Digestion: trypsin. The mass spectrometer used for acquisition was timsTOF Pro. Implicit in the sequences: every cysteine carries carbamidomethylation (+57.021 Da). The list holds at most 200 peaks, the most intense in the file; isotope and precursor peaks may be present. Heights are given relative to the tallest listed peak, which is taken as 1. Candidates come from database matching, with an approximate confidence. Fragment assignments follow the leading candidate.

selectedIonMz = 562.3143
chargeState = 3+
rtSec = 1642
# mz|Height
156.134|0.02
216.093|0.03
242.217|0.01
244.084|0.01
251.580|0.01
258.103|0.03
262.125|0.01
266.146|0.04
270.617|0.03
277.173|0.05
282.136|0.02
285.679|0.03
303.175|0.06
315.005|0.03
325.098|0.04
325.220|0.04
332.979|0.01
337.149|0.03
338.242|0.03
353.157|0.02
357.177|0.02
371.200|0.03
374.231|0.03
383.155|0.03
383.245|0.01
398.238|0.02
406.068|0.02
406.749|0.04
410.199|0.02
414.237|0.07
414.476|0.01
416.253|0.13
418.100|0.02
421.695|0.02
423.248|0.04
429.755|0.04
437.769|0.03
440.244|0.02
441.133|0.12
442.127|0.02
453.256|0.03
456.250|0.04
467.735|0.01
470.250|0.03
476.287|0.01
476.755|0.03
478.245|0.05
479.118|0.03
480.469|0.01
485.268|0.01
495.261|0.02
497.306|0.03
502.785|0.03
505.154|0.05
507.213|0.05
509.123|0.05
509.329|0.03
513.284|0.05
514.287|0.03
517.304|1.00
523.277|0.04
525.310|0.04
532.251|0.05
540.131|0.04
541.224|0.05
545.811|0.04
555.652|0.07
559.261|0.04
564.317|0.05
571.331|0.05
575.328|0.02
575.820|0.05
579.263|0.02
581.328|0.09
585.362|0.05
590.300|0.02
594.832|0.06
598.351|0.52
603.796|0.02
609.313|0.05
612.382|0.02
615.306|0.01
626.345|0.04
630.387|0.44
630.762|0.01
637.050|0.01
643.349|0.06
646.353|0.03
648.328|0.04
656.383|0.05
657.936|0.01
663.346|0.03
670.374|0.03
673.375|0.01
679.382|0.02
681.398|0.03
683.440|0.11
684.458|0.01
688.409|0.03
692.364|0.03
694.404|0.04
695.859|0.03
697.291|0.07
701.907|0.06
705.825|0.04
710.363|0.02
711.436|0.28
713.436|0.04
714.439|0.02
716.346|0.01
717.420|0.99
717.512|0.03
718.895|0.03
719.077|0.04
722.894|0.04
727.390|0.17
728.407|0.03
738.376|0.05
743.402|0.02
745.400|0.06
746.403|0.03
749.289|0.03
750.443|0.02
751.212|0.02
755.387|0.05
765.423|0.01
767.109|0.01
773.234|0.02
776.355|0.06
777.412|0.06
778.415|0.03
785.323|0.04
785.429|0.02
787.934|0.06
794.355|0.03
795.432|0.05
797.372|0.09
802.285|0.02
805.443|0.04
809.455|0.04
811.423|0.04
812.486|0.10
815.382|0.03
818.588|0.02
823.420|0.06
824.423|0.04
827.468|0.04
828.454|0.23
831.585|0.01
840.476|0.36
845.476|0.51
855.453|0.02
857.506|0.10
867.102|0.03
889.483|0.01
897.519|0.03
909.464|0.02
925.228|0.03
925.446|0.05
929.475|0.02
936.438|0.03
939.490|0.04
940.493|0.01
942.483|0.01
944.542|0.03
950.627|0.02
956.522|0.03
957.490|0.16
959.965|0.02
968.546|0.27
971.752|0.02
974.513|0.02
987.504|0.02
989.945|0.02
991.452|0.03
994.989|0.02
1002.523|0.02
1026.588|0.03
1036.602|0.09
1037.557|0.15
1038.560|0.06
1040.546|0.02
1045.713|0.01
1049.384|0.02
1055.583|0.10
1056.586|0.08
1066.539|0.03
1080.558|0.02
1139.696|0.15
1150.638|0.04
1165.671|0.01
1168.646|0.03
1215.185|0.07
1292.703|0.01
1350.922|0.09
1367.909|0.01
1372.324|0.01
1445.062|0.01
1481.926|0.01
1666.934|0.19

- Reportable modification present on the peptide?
  No, none.

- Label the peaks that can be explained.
  y2 303.18
y3 416.25
y4 517.30
y5 630.39
y6 717.42
y7 845.48
y7^2 423.25
y8 974.51
b4 485.27
b5 598.35
b6 711.44
b7 840.48
b8 968.55
b10 1168.65
y5-18 612.38
y7-18 827.47
y7-17 828.45
y7-18^2 414.24
y8-18 956.52
y8-17 957.49
b5-17 581.33
b6-17 694.40
b9-18 1037.56
b10-18 1150.64
b10-18^2 575.82
b11-18^2 626.35
a6 683.44
a7 812.49
int(NEL) 357.18
b9-18+i 1038.56

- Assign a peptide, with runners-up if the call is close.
  LKNELLEQSITLQR - 99%

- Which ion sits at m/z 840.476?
  That peak, m/z 840.476, is b7: the first 7 residues (LKNELLE), charge 1+.

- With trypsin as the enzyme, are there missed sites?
  Missed sites: 1, after K2.

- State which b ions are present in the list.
  b4, b5, b6, b7, b8 and b10.